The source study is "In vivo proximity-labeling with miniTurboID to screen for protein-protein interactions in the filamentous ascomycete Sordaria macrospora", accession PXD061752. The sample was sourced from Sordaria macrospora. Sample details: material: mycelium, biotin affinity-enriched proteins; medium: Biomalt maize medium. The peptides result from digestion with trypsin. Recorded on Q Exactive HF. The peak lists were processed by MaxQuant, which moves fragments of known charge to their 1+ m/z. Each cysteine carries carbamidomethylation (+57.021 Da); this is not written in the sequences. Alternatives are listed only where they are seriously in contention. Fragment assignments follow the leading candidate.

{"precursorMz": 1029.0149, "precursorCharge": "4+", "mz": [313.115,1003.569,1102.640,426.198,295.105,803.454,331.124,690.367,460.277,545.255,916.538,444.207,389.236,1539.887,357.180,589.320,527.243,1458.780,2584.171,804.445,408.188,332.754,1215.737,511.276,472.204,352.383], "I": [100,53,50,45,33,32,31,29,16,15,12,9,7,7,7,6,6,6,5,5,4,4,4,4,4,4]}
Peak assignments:
b3-H2O 313.115
b3 331.124
ENI internal 357.180
y3 389.236
b4-H2O 426.198
b4 444.207
y4 460.277
NDEL internal 472.204
b5-H2O 527.243
b5 545.255
y5 589.320
y6 690.367
y7 803.454
y8 916.538
y9 1003.569
y10 1102.640
y11 1215.737
y13 1458.780
Candidate: (fo)-SQSLTNDELLNAAGEELKNQDENIDQLVSILTEALEK
P(correct): 35%
Neutral mass: 4112.030 Da